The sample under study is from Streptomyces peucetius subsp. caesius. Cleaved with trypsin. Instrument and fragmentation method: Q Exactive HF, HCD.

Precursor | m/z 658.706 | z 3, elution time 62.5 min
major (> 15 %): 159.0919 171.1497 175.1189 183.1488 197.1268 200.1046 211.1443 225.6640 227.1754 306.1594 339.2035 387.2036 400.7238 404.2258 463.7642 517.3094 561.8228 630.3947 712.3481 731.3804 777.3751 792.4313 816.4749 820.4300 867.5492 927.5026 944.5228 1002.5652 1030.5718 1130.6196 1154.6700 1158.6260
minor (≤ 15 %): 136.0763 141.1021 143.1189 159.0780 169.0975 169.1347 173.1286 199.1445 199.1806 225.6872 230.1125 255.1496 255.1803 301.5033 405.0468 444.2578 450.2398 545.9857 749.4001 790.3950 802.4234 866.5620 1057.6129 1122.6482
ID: FRSLTGSAPLQWLITQR
Estimated confidence: very strong
Mods: none
Elemental formula: C90H144N26O24
Calculated mass: 1973.0847 Da
Bond coverage: 9 of 16
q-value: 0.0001
Source protein: Helix-turn-helix domain-containing protein (OGH68_12710, A0ABY6I5Z3)
Taxon: Streptomyces peucetius
Observed mass: 1973.096 Da
Residues the ladder does not order: F1-S7, T15-Q16
Explained peaks:
141.1021,internal AP-28
159.0780,internal TG
159.0919,Imm-W
169.0975,internal AP
175.1189,y1
183.1488,internal PL-28
199.1806,internal LI-28
211.1443,internal PL
227.1754,internal LI
230.1125,internal TQ
339.2035,internal PLQ
387.2036,y3-17
404.2258,y3
450.2398,b9-18^2
463.7642,y7-18^2
517.3094,y4
630.3947,y5
731.3804,b7-18
749.4001,b7
792.4313,a8
802.4234,b8-18
816.4749,y6
820.4300,b8
927.5026,y7-17
944.5228,y7
1030.5718,b10
1057.6129,y8
1154.6700,y9
1158.6260,b11